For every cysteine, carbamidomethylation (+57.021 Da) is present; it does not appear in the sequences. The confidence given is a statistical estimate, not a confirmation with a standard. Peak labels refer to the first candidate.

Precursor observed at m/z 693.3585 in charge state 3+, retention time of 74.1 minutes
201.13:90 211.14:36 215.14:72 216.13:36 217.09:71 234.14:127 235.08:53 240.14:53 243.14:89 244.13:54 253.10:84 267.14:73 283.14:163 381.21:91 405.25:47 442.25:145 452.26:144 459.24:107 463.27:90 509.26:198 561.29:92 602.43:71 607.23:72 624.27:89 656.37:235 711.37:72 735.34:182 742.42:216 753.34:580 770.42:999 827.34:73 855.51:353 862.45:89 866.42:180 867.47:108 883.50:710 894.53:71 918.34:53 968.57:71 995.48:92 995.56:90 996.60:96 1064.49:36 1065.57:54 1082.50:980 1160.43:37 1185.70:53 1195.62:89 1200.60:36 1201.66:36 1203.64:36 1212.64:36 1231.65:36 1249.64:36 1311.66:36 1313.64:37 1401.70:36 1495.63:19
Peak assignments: internal LT (215.14), y2-H2O (216.13), y2 (234.14), y3 (381.21), b8++ (442.25), y4 (452.26), y5 (509.26), b6 (656.37), y7-H2O (735.34), a7 (742.42), y7 (753.34), b7 (770.42), a8 (855.51), y8 (866.42), b8 (883.50), y9 (995.48), b9 (996.60), y10-H2O (1064.49), y10 (1082.50), b11-NH3 (1195.62), b11 (1212.64)
Match: RIDLTGNLISEIEDGAFSK
Confidence: 90%
Mods: none
Mass error: -7.4 ppm
Cleavages seen: 11 of 18
Order not fixed by the main ion series: R1-G6, E13-D14, S18-K19

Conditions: The sample under study is from Oncorhynchus mykiss. Sample details: material: posterior intestinal mucosa; treatment: Yersinia ruckeri biotype 1 (CSF007-82) bath exposure; time: 3 days post exposure; extract: FASP tryptic digest. Protease used: trypsin. Instrument = TripleTOF 5600.